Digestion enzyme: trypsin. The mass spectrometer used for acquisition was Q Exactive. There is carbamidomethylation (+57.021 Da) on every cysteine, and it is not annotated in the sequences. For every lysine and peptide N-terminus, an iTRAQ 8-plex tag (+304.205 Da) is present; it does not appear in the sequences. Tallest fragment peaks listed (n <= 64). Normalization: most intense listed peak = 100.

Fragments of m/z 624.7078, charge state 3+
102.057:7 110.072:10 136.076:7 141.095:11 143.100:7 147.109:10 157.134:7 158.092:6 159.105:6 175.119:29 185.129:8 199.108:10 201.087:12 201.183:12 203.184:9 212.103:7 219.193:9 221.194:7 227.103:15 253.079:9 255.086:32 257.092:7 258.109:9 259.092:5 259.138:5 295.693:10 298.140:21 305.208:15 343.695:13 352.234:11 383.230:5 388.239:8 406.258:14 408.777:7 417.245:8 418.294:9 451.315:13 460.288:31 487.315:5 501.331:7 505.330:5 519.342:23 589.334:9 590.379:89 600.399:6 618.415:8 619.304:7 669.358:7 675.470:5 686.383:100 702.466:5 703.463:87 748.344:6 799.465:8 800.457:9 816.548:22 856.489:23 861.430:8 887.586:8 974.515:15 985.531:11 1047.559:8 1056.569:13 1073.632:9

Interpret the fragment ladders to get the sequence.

Charge 3+ and m/z 624.7078 put the neutral mass of the precursor at 1871.102 Da.

y series, read from the C-terminus, beginning at water plus a proton (19.018):
y1 175.119: +156.101 = R
y(n) 460.288: +285.169 = a stretch of undetermined residues
y(n) 589.334: +129.046 = E
y(n) 686.383: +97.049 = P
y(n) 799.465: +113.082 = L/I
y(n) 856.489: +57.024 = G
y(n) 985.531: +129.042 = E
y(n) 1056.569: +71.038 = A
Subtract the last y ion from the whole peptide (MH+): 815.54 = a stretch of undetermined residues

b ions: N-terminus first, starting mass one proton (1.007):
b1 406.258: +405.251 = T with the terminal +304.21
b2 519.342: +113.084 = L/I
b3 590.379: +71.037 = A
b4 703.463: +113.084 = L/I
b5 816.548: +113.085 = L/I
b6 887.586: +71.038 = A

The steps fix TLALLAEGLPE[gap 285.169]R, where a mass stands for residues that they leave open. L is written for L/I.

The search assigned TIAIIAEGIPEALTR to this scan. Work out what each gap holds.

ALT weighs 285.169, for the gap of 285.169.
The whole peptide comes to 1871.103 Da, against 1871.102 measured.

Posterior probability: 99%
Labelled peaks: [(102.057, "imm E"), (157.134, "internal IA-28"), (158.092, "y1-17"), (175.119, "y1"), (185.129, "internal IA"), (199.108, "internal PE-28"), (201.087, "internal AE"), (227.103, "internal PE"), (258.109, "internal AEG"), (259.138, "y2-17"), (298.140, "internal PEA"), (343.695, "y6^2+"), (406.258, "b1"), (460.288, "y4"), (501.331, "b2-18"), (519.342, "b2"), (589.334, "y5"), (590.379, "b3"), (669.358, "y6-17"), (675.470, "a4"), (686.383, "y6"), (703.463, "b4"), (799.465, "y7"), (816.548, "b5"), (856.489, "y8"), (887.586, "b6"), (985.531, "y9"), (1056.569, "y10")]